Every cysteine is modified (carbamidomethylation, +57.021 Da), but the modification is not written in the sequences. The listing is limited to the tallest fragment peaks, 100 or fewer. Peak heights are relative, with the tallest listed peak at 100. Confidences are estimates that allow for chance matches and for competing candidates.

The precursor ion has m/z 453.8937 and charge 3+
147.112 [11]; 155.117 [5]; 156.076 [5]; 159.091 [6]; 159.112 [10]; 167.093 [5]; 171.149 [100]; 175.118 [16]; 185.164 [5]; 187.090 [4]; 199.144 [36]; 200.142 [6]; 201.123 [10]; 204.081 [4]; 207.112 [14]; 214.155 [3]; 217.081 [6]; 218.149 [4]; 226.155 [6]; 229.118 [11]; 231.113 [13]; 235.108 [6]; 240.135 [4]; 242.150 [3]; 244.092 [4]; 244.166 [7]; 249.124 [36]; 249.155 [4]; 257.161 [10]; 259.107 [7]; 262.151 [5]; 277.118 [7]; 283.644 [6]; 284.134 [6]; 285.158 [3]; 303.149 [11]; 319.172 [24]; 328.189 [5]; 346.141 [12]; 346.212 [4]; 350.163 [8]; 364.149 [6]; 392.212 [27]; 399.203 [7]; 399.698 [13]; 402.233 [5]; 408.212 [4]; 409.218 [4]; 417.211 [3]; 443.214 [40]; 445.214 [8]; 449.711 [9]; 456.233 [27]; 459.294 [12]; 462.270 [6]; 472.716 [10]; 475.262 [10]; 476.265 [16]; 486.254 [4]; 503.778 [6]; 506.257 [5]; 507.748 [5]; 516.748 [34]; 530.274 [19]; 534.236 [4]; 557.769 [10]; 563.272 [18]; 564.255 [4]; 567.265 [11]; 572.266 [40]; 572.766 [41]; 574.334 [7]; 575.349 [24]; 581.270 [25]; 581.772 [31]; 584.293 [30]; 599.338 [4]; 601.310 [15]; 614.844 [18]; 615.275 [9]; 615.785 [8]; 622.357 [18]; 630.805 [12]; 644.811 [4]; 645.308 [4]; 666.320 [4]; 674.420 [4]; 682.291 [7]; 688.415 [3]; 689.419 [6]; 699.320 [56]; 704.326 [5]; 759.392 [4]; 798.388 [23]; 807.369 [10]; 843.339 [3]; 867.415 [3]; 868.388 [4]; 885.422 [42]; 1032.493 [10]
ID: VVEFSVDQHGSR [99%]
Modified residues: none
Precursor mass error: +1.0 ppm
Share of listed intensity explained: 63%
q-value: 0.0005
Observed mass: 1358.659 Da
Annotation: a2+ 171.149 | y6+ 699.320 | y8+ 885.422 | y10-H2O++ M+1 572.766 | y8++ 443.214 | y10-H2O++ 572.266 | internal EF-CO 249.124 | b2+ 199.144 | y9++ 516.748 | y10++ M+1 581.772 | y5+ 584.293 | y4+ 456.233 | y10++ 581.270 | y3+ 319.172 | y7+ 798.388 | y1+ 175.118 | internal FS-CO 207.112 | y7++ 399.698 | y11++ 630.805 | internal EFS-H2O 346.141 | internal VE 229.118 | y5-NH3+ 567.265 | b4+ 475.262 | internal VE-CO 201.123 | y9+ 1032.493 | y6++ 350.163 | internal EF 277.118 | y6-NH3+ 682.291 | internal EF-H2O 259.107 | y5-H2O++ 283.644 | internal EFS 364.149 | internal FS 235.108 | y5-NH3++ 284.134 | y2+ 262.151 | b3+ 328.189 | y9-H2O++ 507.748 | y8-NH3+ 868.388 | internal DQ 244.092 | y8-H2O+ 867.415

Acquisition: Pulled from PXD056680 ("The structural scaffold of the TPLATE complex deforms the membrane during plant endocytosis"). The sample comes from Arabidopsis thaliana. For digestion, trypsin was used.